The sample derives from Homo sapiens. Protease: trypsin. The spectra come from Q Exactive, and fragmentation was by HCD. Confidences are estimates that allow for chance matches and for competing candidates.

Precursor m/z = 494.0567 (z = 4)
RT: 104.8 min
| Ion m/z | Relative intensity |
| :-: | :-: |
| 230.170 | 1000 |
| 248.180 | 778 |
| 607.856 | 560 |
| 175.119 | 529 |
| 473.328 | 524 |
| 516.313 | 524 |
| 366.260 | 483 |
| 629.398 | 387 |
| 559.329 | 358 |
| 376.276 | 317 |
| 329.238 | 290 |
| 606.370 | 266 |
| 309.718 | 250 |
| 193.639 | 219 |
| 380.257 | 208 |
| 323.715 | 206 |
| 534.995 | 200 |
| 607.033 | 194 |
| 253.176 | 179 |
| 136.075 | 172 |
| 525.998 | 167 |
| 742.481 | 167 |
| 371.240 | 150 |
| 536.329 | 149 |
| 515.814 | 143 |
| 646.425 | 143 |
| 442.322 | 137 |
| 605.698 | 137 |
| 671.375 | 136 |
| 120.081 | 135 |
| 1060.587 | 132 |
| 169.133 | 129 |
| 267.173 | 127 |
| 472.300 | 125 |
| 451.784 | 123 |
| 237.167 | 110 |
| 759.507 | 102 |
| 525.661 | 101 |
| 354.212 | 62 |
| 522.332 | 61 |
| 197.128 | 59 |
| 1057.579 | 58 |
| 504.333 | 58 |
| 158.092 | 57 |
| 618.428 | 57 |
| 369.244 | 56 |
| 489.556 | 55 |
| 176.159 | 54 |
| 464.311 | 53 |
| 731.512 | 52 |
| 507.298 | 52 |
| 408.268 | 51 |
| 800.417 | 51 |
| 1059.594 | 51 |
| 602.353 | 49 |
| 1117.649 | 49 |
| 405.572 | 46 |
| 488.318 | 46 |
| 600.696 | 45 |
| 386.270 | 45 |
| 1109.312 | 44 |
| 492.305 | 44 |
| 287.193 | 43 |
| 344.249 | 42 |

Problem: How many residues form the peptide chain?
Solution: Residues: 13.

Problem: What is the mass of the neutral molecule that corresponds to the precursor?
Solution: A neutral mass of 1972.198 Da follows from (m/z − 1.00728) × 4.

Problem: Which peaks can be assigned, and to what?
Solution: 175.119 = y1+ +R | 371.240 = y3+ +PV | 408.268 = y5++ +SK[TMT6plex] | 451.784 = y6++ +S | 515.814 = y7++ +Q | 1117.649 = y8+ +S | 559.329 = y8++ | 607.856 = y9++ +P | 405.572 = y9+++ | 386.270 = b1+ +[TMT6plex]-R | 193.639 = b1++ | 267.173 = b2++ +F | 646.425 = b3+ +L | 323.715 = b3++ | 759.507 = b4+ +L | 380.257 = b4++ | 472.300 = b6++ +PS | 536.329 = b7++ +Q | 534.995 = b10+++ +SSK[TMT6plex] | 158.092 = y1-NH3+ | 354.212 = y3-NH3+ | 507.298 = y7-NH3++ | 516.313 = b2-NH3+ | 629.398 = b3-NH3+ | 742.481 = b4-NH3+ | 618.428 = a3+ | 731.512 = a4+ | 489.556 = p-H2O++++ | 169.133 = int(PV-CO) | 197.128 = int(PV) | 120.081 = imm F | 230.170 = whole tag

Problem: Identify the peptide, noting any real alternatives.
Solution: [TMT6plex]-RFLLPSQSSK[TMT6plex]PVR (99%)